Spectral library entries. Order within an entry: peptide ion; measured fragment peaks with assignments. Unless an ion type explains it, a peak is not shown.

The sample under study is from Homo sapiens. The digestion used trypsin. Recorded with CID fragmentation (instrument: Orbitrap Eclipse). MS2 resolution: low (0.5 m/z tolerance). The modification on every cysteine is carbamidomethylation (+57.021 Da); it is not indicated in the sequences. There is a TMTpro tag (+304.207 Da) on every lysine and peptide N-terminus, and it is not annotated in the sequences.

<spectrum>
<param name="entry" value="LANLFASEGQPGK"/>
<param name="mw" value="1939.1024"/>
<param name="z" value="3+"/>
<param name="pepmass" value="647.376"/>
<mz>605.40 567.00 604.53 467.93 606.31 451.34 303.32 502.45 508.31 934.58 863.61 668.60 1133.67 935.58 1021.63 1335.73 418.31 1134.58 790.57 773.41 1336.74</mz>
<relInt>999 420 292 275 250 224 216 153 149 121 116 111 83 82 81 71 60 55 52 52 50</relInt>
<annotation>"y3" "b8-H2O(2+)" "b9(2+)" "b6(2+)" "y3 M+1" "y1" "y3(2+)" "b7-H2O(2+)" "y2" "b6" "b5" "b10(2+)" "b8-NH3" "b6 M+1" "b7" "b10" "b1" "b8-NH3 M+1" "y5" "y5-NH3" "b10 M+1"</annotation>
</spectrum>
Est. probability: 99%

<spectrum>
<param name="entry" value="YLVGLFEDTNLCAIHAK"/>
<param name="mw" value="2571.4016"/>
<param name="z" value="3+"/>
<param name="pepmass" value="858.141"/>
<mz>785.63 659.42 451.33 1061.78 1026.21 522.39 947.04 1003.49 452.30 680.40 660.45 666.58 737.52 1126.67 581.37 997.55 1004.46 996.68 1241.68 523.42 850.50</mz>
<relInt>999 903 772 673 596 456 378 332 296 295 269 247 240 199 189 178 178 177 171 144 143</relInt>
<annotation>"b11(2+)" "y3" "y1" "b16(2+)" "b15(2+)" "y2" "y14(2+)" "y6" "y1 M+1" "b3" "y3 M+1" "y9(2+)" "b4" "b7" "b2" "b6" "y6 M+1" "y15(2+)" "b8" "y2 M+1" "b5"</annotation>
</spectrum>
Est. probability: 99%